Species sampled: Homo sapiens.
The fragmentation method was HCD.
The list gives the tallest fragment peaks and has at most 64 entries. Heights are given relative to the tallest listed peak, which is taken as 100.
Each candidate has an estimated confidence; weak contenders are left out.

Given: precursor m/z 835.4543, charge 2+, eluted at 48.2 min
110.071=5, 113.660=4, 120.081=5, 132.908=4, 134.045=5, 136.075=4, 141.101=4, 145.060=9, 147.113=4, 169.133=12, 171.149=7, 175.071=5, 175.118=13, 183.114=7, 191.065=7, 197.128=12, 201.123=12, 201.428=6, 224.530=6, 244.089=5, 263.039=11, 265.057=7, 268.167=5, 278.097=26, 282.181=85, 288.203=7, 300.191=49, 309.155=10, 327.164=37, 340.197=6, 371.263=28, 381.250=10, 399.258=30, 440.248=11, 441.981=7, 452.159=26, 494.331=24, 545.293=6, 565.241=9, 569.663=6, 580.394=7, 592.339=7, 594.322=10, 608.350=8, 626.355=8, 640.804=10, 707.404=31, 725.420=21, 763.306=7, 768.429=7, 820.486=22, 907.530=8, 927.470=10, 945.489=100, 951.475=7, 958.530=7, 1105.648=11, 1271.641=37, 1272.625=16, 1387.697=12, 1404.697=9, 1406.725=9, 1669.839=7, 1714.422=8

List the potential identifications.
ISVVPTQPGLLLSSSGD [99%]

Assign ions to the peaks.
134.045: y1, 145.060: int(SG), 169.133: int(VP-CO), 175.071: int(SS), 183.114: b2-H2O, 191.065: y2, 197.128: int(VP), 201.123: b2, 278.097: y3, 282.181: b3-H2O, 300.191: b3, 309.155: int(PTQ-H2O), 327.164: int(PTQ), 371.263: a4, 381.250: b4-H2O, 399.258: b4, 452.159: y5, 494.331: int(PGLLL), 565.241: y6, 594.322: int(PTQPGL), 707.404: b7-H2O, 725.420: b7, 927.470: y10-H2O, 945.489: y10, 1105.648: b11, 1271.641: y13

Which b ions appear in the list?
b2, b3, b4, b7 and b11.

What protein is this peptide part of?
tRNA (guanine-N(7)-)-methyltransferase non-catalytic subunit WDR4 (WDR4, P57081), residues 194 to 210.